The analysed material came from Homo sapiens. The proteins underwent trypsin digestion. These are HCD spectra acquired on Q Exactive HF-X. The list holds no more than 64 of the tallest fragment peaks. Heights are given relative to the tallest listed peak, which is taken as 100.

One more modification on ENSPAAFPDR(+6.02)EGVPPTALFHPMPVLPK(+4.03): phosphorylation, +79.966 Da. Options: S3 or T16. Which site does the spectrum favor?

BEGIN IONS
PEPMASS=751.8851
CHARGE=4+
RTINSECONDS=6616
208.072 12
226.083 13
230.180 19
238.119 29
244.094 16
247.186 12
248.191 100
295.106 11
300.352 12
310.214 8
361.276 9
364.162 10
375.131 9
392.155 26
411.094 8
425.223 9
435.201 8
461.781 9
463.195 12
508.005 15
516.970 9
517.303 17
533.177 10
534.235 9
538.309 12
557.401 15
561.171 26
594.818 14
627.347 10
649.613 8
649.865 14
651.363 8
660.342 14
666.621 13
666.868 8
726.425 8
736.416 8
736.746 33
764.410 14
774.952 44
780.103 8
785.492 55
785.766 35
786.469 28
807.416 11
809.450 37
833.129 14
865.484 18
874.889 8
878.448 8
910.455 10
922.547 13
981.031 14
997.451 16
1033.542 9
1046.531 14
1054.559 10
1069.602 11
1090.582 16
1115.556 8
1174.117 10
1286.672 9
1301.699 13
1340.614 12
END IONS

y14 2+ at 774.952, y21 3+ at 785.766 and y22 3+ at 809.450 can be explained by S3 but not by T16. S3 carries the modification: ENS(+79.97)PAAFPDR(+6.02)EGVPPTALFHPMPVLPK(+4.03).

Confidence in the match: almost certain
Peak labels:
mz,ion
248.191,y2
785.492,y7
774.952,y14 2+
809.450,y22 3+
785.766,y21 3+
736.746,y20 3+
561.171,b5-H2O
230.180,y2-H2O
865.484,y24 3+
244.094,b2
557.401,y5
833.129,y23 3+
660.342,internal PDR(+6.02)EGV
922.547,y8
226.083,b2-H2O
538.309,internal PMPVL
627.347,internal PPTALF
461.781,y8 2+
361.276,y3
425.223,internal PMPV
516.970,y14 3+
310.214,internal PVL
726.425,y13 2+
411.094,b3